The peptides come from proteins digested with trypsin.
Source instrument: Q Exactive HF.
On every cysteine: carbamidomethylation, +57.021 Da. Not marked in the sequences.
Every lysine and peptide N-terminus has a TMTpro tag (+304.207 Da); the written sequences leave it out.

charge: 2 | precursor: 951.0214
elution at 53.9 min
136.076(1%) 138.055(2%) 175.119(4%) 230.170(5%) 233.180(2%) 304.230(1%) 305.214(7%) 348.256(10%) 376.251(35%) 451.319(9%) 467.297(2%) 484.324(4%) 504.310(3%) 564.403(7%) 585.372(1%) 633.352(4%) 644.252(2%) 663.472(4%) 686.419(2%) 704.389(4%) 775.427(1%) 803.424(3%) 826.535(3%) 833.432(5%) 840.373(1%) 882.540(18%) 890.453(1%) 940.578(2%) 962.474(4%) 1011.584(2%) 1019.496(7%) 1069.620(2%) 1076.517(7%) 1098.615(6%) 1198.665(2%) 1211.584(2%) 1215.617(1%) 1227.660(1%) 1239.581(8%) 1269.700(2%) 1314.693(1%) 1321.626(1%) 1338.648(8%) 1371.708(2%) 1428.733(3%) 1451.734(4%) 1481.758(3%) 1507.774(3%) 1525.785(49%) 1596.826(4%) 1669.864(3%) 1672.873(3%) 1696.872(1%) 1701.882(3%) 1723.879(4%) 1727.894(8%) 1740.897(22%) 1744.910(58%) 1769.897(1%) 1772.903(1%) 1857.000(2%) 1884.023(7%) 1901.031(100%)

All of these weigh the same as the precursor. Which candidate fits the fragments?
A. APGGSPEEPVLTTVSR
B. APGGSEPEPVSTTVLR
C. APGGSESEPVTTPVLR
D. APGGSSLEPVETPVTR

(C)
Tally of matched b and y ions: 7 for A, 9 for B, 17 for C and 7 for D.

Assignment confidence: 0.99
Peak annotations: 175.12: y1; 484.32: y4; 585.37: y5; 686.42: y6; 882.54: y8; 1011.58: y9; 1098.62: y10; 1227.66: y11; 1314.69: y12; 1371.71: y13; 1428.73: y14; 1525.79: y15; 376.25: b1; 803.42: b6; 890.45: b7; 1019.50: b8; 1215.62: b10; 467.30: y4-17; 1507.77: y15-18; 348.26: a1; 775.43: a6; 1901.03: precursor; 305.21: cleaved tag